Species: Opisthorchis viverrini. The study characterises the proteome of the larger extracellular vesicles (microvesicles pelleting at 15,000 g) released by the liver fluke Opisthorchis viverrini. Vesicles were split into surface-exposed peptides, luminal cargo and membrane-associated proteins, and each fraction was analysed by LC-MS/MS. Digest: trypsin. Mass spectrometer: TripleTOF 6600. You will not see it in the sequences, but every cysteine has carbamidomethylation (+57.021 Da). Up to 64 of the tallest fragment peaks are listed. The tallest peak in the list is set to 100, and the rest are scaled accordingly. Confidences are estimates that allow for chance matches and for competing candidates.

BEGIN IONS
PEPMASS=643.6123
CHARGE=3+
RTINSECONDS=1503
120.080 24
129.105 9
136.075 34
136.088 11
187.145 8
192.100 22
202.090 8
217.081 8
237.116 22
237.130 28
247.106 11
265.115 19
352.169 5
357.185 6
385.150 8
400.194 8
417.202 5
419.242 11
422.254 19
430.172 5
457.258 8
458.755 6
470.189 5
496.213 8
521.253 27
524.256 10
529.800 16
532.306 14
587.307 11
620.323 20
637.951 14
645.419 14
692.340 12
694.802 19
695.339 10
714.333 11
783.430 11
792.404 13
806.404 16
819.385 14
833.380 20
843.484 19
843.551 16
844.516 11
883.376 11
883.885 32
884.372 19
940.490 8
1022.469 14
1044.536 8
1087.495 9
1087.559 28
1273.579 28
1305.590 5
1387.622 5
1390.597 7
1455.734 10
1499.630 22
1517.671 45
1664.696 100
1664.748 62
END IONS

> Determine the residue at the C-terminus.
Arginine, i.e. R.

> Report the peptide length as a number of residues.
16 residues in total.

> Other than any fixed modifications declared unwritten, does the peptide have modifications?
The answer is no.

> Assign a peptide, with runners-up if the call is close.
YTFEDGGHTDWVSCVR [0.99]

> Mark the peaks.
521.253 = y4, 620.323 = y5 +V, 806.404 = y6 +W, 1022.469 = y8 +TD, 1273.579 = y11 +GGH, 694.802 = y12²⁺ +D, 1517.671 = y13 +E, 1664.696 = y14 +F, 883.376 = y15²⁺ +T, 265.115 = b2 +YT, 1499.630 = y13-H2O, 247.106 = b2-H2O, 1390.597 = b12-H2O, 120.080 = Imm-F, 136.075 = Imm-Y

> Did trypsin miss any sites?
No missed sites.

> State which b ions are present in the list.
b2.

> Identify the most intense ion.
That's y14 at m/z 1664.696, in other words the last 14 residues (FEDGGHTDWVSCVR), charge 1+.

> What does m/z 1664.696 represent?
m/z 1664.696 = y14; the last 14 residues (FEDGGHTDWVSCVR), charge 1+.